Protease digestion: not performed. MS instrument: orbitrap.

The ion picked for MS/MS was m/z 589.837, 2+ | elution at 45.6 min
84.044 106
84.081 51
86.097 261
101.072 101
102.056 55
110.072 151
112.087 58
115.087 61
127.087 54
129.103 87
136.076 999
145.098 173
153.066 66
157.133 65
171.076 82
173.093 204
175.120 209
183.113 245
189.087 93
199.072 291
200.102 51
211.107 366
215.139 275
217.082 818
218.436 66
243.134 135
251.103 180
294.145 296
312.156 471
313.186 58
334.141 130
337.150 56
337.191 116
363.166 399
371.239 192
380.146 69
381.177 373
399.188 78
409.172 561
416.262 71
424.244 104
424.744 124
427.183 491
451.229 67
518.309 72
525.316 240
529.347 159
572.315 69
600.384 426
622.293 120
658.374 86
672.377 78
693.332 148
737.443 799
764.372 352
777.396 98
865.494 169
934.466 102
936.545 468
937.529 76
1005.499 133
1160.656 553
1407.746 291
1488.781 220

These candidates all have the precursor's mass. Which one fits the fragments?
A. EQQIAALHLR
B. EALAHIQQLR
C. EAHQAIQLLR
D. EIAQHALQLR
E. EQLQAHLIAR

D fits best.

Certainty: high
What each peak is: 175.120 [y_1], 416.262 [y_3], 529.347 [y_4], 600.384 [y_5], 737.443 [y_6], 865.494 [y_7], 936.545 [y_8], 525.316 [y_9²⁺], 243.134 [b_2], 424.744 [y_7-NH3²⁺], 102.056 [a_1], 215.139 [a_2], 313.186 [int. IAQ], 84.044 [E-H2O immonium], 86.097 [L/I immonium], 101.072 [Q immonium], 110.072 [H immonium], 112.087 [R-NH3 immonium]